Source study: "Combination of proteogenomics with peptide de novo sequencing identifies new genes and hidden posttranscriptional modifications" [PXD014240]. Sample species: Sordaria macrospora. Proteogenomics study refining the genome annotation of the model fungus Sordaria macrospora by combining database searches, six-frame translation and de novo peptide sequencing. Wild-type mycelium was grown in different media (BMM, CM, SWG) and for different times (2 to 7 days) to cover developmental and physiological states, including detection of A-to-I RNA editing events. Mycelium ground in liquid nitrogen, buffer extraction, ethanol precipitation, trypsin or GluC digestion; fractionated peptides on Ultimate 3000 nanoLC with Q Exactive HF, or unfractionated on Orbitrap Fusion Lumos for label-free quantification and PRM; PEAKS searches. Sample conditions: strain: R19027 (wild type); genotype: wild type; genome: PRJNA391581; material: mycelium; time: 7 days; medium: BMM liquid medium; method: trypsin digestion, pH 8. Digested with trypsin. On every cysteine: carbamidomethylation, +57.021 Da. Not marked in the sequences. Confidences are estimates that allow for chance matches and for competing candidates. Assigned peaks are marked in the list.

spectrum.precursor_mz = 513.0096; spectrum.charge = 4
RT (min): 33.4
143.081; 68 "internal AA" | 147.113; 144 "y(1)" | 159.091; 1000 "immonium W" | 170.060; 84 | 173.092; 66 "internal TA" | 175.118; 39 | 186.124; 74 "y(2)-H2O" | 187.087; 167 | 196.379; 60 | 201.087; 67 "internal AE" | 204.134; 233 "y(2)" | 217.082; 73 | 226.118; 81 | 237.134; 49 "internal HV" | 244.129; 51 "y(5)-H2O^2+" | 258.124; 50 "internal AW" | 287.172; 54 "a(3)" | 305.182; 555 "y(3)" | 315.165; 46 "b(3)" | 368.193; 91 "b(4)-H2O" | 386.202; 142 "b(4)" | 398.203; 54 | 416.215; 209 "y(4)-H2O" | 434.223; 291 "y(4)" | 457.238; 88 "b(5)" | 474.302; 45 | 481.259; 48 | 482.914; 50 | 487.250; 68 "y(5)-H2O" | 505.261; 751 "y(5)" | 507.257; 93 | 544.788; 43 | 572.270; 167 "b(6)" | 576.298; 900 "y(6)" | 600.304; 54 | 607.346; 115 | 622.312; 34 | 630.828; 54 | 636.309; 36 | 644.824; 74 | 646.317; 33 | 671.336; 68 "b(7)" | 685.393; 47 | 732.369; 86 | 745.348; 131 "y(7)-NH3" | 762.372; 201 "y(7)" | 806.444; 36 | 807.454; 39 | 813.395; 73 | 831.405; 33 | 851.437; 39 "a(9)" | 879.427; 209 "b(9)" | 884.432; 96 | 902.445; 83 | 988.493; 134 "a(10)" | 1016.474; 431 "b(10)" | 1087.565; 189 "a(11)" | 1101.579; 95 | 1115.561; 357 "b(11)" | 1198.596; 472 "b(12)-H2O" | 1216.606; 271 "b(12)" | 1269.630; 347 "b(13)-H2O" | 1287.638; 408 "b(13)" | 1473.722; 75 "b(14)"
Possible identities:
- ADKAADVAHHVTAWAAETGK - 99%
Mods: none | Molecular formula: C89H137N27O29 | Precursor error: +0.8 ppm | Explained intensity: 82% | Source protein: PH domain-containing protein (SMACR_00211, A0A8S9A1B3) | Precursor neutral mass: 2048.009 Da